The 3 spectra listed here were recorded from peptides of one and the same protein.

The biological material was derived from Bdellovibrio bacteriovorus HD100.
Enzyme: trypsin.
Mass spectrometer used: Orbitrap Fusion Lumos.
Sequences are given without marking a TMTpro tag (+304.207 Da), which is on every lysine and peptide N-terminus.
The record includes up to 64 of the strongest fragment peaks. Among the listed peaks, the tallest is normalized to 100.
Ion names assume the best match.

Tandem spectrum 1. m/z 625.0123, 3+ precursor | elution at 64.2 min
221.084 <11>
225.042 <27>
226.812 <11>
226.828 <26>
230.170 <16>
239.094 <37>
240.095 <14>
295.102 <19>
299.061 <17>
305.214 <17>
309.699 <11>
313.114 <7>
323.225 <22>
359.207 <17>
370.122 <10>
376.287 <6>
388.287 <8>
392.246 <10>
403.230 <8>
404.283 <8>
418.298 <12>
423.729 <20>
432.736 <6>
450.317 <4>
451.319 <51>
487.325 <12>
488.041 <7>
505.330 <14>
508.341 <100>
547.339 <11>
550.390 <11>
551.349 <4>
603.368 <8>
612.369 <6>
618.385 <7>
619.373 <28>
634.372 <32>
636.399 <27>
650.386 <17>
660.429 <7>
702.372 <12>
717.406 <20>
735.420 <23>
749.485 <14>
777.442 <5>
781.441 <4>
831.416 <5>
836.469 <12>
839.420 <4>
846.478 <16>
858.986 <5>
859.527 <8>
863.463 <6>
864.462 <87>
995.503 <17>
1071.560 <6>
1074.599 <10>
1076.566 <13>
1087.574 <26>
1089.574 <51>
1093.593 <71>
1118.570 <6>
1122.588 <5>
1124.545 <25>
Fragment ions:
* 451.319 = y1 +K
* 508.341 = y2 +G
* 636.399 = y3 +Q
* 749.485 = y4 +L
* 392.246 = b1 +S
* 505.330 = b2 +I
* 634.372 = b3 +E
* 735.420 = b4 +T
* 864.462 = b5 +E
* 995.503 = b6 +M
* 1124.545 = b7 +E
* 618.385 = y3-H2O
* 619.373 = y3-NH3
* 717.406 = b4-H2O
* 836.469 = a5
* 305.214 = cleaved tag
Match: SIETEMELQGK
Match confidence: 0.99

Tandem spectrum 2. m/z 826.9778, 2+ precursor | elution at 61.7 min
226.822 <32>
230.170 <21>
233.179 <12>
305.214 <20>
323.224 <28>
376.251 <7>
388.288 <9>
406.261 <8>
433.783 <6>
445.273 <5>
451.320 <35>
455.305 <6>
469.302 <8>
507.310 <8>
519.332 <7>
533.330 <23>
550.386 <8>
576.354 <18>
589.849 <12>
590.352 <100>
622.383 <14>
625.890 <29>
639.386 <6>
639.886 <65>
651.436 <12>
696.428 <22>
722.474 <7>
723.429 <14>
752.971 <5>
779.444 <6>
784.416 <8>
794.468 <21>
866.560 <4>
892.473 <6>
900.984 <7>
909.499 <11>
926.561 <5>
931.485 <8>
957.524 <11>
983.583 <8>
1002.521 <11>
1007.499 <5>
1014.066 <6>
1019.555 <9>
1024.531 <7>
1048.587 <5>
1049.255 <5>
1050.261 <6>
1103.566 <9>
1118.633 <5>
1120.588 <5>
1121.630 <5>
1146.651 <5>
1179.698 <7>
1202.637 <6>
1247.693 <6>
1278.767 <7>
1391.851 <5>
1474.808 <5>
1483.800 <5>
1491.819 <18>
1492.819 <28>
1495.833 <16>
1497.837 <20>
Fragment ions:
* 451.320 = y1 +K
* 550.386 = y2 +V
* 651.436 = y3 +T
* 722.474 = y4 +A
* 926.561 = y6 +GF
* 983.583 = y7 +G
* 1146.651 = y8 +Y
* 1247.693 = y9 +T
* 406.261 = b1 +T
* 507.310 = b2 +T
* 784.416 = b5 +YGG
* 931.485 = b6 +F
* 1002.521 = b7 +A
* 1103.566 = b8 +T
* 1202.637 = b9 +V
* 305.214 = cleaved tag
Match: TTYGGFATVK
Match confidence: 0.99

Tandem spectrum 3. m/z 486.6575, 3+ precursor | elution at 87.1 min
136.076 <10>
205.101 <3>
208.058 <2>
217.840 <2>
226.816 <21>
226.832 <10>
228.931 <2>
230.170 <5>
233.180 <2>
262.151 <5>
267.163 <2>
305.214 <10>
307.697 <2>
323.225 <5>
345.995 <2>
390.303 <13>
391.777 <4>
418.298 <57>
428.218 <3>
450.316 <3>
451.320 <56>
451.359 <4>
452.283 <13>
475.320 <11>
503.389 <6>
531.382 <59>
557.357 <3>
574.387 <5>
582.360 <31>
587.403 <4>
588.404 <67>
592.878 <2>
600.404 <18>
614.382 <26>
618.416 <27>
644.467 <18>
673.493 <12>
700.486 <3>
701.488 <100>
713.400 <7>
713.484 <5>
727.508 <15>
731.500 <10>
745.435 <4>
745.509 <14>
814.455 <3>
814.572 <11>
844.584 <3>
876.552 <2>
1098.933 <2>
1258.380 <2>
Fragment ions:
* 451.320 = y1 +K
* 614.382 = y2 +Y
* 307.697 = y2++
* 418.298 = b1 +I
* 531.382 = b2 +I
* 618.416 = b3 +S
* 731.500 = b4 +I
* 844.584 = b5 +L
* 600.404 = b3-H2O
* 713.484 = b4-H2O
* 390.303 = a1
* 503.389 = a2
* 136.076 = immonium Y
* 305.214 = cleaved tag
Match: IISILYK
Match confidence: 0.98

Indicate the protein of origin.
Glutathionylspermidine synthase pre-ATP-grasp-like domain-containing protein (Bd3526, Q6MHL5).

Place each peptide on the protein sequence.
IISILYK (50-56), SIETEMELQGK (137-147), TTYGGFATVK (377-386).

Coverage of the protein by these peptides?
28 of its 387 residues (7%).